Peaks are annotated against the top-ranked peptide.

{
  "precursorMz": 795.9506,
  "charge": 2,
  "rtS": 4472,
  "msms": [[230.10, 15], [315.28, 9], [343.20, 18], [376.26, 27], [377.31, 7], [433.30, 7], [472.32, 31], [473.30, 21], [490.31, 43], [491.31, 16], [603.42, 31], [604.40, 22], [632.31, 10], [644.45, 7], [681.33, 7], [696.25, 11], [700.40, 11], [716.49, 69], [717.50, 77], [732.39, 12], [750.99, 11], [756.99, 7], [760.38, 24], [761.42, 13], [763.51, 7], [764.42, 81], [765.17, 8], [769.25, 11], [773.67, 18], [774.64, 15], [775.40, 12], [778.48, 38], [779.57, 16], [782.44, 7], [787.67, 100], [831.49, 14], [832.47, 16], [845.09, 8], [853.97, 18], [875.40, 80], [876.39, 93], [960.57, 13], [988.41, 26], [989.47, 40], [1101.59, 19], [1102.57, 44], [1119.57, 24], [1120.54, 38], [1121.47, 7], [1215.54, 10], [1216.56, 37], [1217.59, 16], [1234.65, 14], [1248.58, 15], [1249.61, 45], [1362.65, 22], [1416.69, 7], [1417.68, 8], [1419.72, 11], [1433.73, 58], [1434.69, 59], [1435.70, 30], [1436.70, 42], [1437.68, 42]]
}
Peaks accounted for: y1+ 376.26, y2+ 490.31, y3+ 603.42, y4+ 716.49, y5+ 831.49, y7+ 1119.57, y8+ 1248.58, b1+ 343.20, b2+ 472.32, b3+ 632.31, b4+ 760.38, b5+ 875.40, b6+ 988.41, b7+ 1101.59, b8+ 1215.54, y7-NH3+ 1102.57, a1+ 315.28, a4+ 732.39, y1+ iso1 377.31, y2+ iso1 491.31, b4+ iso1 761.42
Assignment: [TMT6plex]-LEC[Carbamidomethyl]QDIINK[TMT6plex] (prob. 0.99)
Chemical formula: C63[13C]8H121N15[15N]2O21S; Calculated mass: 1589.8853 Da; Mass error: +0.9 ppm; Share of listed intensity explained: 32%; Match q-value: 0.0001; Taxon: Homo sapiens; Measured neutral mass: 1589.887 Da

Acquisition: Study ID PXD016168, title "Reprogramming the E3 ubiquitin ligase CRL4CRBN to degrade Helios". Taxonomy: Homo sapiens. Sample details: run type: fraction series; strain: Jurkat; material: cells; health: T-cell acute lymphoblastic leukemia cell line; time: 4 hours; tmt channels: vehicle (DMSO) x3, ALV1 1 µM, ALV2 1 µM; fraction: 6. The peptides result from digestion with trypsin. Tandem mass spectra were obtained on Orbitrap Fusion Lumos by means of CID fragmentation. Fragments were measured at unit resolution, so match them within 0.5 m/z.